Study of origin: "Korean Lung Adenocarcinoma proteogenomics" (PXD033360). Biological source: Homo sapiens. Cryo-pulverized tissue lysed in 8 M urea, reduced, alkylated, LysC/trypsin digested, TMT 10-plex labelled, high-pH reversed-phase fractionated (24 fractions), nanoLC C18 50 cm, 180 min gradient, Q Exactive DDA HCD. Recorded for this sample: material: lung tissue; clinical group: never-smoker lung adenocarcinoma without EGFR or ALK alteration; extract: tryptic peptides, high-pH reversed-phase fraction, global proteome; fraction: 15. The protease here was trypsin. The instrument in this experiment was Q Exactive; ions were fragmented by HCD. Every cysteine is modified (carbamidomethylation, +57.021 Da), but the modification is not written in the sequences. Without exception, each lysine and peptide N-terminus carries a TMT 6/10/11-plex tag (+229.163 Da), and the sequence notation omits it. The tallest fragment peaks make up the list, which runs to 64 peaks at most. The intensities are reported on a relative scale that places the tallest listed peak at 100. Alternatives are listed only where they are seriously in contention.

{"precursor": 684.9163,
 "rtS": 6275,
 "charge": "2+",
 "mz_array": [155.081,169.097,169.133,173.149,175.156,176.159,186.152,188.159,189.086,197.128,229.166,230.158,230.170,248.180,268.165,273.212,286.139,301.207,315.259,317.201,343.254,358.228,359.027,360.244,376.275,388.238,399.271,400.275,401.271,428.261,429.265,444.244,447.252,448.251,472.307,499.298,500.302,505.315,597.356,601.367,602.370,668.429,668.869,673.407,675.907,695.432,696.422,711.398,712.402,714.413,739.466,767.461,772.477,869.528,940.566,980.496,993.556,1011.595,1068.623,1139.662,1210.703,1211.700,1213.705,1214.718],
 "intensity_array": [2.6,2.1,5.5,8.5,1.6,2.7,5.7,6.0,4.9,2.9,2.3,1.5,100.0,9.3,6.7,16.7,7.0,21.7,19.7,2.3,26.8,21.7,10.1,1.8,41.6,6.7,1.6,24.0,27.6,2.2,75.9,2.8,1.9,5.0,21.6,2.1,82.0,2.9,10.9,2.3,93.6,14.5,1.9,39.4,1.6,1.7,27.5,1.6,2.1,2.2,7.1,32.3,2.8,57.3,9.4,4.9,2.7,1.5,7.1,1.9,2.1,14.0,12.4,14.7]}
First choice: AGAAPVAPEK
P(correct): 99%
Other candidates: n/a
Modified residues: only the fixed ones; Precursor mass error: +0.1 ppm; Intensity explained: 77%; Cleavages seen: 9 of 9; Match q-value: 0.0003; Protein: Rho guanine nucleotide exchange factor 2 (ARHGEF2, Q92974); Position in protein: 790-799; Species: Homo sapiens; Residues the ladder does not order: none
Ion assignments:
- y1, 376.28
- y2, 505.32
- y3, 602.37
- y4, 673.41
- y5, 772.48
- y6, 869.53
- y7, 940.57
- y8, 1011.60
- y9, 1068.62
- b1, 301.21
- b2, 358.23
- b3, 429.27
- b4, 500.30
- b5, 597.36
- b6, 696.42
- b7, 767.46
- b9, 993.56
- a1, 273.21
- a3, 401.27
- a4, 472.31
- a6, 668.43
- a7, 739.47
- parent-18^2, 675.91
- int(AP), 169.10
- int(PV-28), 169.13
- int(PV), 197.13
- int(APV), 268.17
- intact tag, 230.17